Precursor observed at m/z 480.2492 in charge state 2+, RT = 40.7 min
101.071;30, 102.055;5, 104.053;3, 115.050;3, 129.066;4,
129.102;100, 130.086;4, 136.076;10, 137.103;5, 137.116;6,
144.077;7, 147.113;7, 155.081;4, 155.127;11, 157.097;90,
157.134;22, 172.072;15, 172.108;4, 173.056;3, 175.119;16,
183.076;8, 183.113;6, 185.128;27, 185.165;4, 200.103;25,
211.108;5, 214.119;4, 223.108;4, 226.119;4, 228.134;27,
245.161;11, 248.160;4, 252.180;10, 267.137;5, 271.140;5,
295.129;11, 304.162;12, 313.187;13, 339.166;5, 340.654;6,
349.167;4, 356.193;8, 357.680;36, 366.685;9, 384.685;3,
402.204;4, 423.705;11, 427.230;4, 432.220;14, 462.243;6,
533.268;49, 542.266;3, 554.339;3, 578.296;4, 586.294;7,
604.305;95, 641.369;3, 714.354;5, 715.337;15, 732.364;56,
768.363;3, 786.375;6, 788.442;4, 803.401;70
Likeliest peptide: [Carbamyl]-LAQATQER
Est. probability: 0.99
Lower-ranked matches: none close
Modified residues: carbamylation on the N-terminus
Calculated mass: 958.4832 Da
Error: +0.7 ppm
Bond coverage: 7 of 7
Source protein: Structural maintenance of chromosomes protein 3 (SMC3, Q9UQE7)
Residues: 365-372
Measured neutral mass: 958.484 Da
Residues whose order the peaks leave open: none
Labelled peaks:
m/z 101.07: Q immonium
m/z 102.06: E immonium
m/z 129.10: a1
m/z 157.10: b1
m/z 172.11: internal AQ-CO
m/z 175.12: y1
m/z 200.10: internal AQ
m/z 228.13: b2
m/z 267.14: y4^2
m/z 271.14: internal AQA
m/z 304.16: y2
m/z 339.17: b3-NH3
m/z 356.19: b3
m/z 357.68: y6-H2O^2
m/z 366.69: y6^2
m/z 402.20: y7^2
m/z 427.23: b4
m/z 432.22: y3
m/z 533.27: y4
m/z 586.29: y5-H2O
m/z 604.31: y5
m/z 714.35: y6-H2O
m/z 715.34: y6-NH3
m/z 732.36: y6
m/z 786.38: y7-NH3
m/z 803.40: y7

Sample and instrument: Biological source: Homo sapiens. Recorded for this sample: material: cells; strain: 143B.TK- and its rho0 derivative (mixed); method: SILAC labelling, Q Exactive; silac mix: rho0 cells versus parental 143B.TK- cells. Enzyme used for proteolysis: trypsin. The spectra were recorded with HCD fragmentation.